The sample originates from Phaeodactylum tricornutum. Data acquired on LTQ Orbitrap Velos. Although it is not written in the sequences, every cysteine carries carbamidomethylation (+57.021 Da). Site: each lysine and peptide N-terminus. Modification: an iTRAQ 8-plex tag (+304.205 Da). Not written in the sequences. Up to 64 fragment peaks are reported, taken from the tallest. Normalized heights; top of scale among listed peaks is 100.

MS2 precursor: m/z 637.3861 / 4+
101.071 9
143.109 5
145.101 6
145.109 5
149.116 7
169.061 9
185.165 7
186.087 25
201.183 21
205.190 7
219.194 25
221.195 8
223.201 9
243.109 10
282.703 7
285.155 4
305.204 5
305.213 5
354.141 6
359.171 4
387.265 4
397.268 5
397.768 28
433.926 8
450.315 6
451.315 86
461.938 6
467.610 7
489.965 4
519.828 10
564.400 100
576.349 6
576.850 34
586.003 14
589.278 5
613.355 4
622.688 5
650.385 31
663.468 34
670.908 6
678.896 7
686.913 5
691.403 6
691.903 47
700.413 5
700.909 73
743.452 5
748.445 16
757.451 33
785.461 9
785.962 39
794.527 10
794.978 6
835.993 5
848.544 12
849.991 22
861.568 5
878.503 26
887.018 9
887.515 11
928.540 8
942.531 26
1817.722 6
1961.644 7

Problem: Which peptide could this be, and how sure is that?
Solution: GKPFNFTIGQGQVIK
Est. probability: 0.99
Lower-ranked matches: none in contention

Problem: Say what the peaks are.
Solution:
- 451.315: y(1)
- 564.400: y(2)
- 282.703: y(2)(2+)
- 663.468: y(3)
- 848.544: y(5)
- 794.527: b(2)
- 397.768: b(2)(2+)
- 519.828: b(4)(2+)
- 576.850: b(5)(2+)
- 650.385: b(6)(2+)
- 700.909: b(7)(2+)
- 757.451: b(8)(2+)
- 785.962: b(9)(2+)
- 849.991: b(10)(2+)
- 878.503: b(11)(2+)
- 942.531: b(12)(2+)
- 691.903: b(7)-H2O(2+)
- 748.445: b(8)-H2O(2+)
- 186.087: internal GQ
- 243.109: internal GQG
- 285.155: internal GQV
- 359.171: internal PFN
- 101.071: imm(Q)
- 305.213: whole tag

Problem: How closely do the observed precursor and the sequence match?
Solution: The mass error is +0.2 ppm, as the calculated m/z is 637.3860.

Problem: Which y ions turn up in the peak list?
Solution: y1, y2, y3 and y5.